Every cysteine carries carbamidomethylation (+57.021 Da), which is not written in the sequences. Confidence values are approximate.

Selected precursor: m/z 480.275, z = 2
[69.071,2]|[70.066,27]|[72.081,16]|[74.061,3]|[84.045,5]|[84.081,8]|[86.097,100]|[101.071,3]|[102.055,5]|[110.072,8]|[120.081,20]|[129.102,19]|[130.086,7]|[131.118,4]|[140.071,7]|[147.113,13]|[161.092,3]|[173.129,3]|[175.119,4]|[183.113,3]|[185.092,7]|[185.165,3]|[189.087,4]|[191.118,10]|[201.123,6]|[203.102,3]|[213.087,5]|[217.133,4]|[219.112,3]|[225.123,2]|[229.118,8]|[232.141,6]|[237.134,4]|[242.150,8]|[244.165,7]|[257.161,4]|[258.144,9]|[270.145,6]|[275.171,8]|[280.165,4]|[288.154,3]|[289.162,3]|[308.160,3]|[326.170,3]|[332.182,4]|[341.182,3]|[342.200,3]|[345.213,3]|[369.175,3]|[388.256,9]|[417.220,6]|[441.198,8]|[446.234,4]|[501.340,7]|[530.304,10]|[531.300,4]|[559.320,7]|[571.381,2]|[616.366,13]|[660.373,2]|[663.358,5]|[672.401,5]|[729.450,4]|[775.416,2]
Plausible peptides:
1. ETLDIIQK: good, 90%
PTMs: none; Chemical formula: C42H74N10O15; Calculated mass: 958.5335 Da
Annotation:
mz,ion
86.097,imm. L/I
129.102,y1-H2O
147.113,y1
616.366,y5
258.144,y2-NH3
388.256,y3
84.081,imm. K-NH3
441.198,b4-H2O
275.171,y2
130.086,y1-NH3
501.340,y4
213.087,b2-H2O
84.045,imm. E-H2O
102.055,a1
257.161,y2-H2O
729.450,y6
203.102,a2
342.200,LDI internal
101.071,imm. Q
326.170,b3-H2O
74.061,imm. T
Likely interfering peptide: TSVLLVDGR [z=2] - y1 175.119, b2 189.087, y2 232.141, b3 288.154, y4 446.234, y5 559.320, y6 672.401

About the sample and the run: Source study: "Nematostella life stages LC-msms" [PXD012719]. The origin of the sample is Nematostella vectensis. Peptides were generated by digestion with trypsin. Instrument used: Q Exactive. Fragmentation used: HCD.